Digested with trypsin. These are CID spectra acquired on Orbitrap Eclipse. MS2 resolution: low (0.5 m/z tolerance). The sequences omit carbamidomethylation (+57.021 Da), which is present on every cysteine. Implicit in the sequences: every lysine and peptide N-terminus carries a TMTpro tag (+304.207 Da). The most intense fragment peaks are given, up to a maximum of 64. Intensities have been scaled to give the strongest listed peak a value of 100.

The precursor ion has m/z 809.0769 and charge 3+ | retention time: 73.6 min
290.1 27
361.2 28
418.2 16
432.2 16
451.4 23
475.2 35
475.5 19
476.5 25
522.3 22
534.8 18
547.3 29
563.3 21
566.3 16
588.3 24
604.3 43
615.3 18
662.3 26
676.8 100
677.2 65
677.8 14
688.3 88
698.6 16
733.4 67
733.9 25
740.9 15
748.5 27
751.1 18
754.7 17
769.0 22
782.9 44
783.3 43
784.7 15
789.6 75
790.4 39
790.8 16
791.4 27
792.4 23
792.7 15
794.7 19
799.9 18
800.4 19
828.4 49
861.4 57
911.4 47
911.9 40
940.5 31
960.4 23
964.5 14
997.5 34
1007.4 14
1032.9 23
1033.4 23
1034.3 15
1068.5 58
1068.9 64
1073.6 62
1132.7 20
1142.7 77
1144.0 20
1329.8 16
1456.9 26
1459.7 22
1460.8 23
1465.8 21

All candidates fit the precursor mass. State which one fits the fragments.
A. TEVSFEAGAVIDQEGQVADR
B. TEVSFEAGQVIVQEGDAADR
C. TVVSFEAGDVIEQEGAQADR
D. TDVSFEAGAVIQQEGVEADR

Choice B (TEVSFEAGQVIVQEGDAADR). b and y ions that find a matching peak: 7 for A, 12 for B, 5 for C and 2 for D.

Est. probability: 99%
Fragment annotation: y2 at 290.1; y3 at 361.2; y4 at 432.2; y5 at 547.3; y6 at 604.3; b10²⁺ at 676.8; y7 at 733.4; b11²⁺ at 733.9; b12²⁺ at 782.9; y8 at 861.4; b14²⁺ at 911.4; b15²⁺ at 940.5; y9 at 960.4; b6 or b16²⁺ at 997.5; b17²⁺ at 1033.4; b18²⁺ at 1068.9; y10 at 1073.6; b11 at 1465.8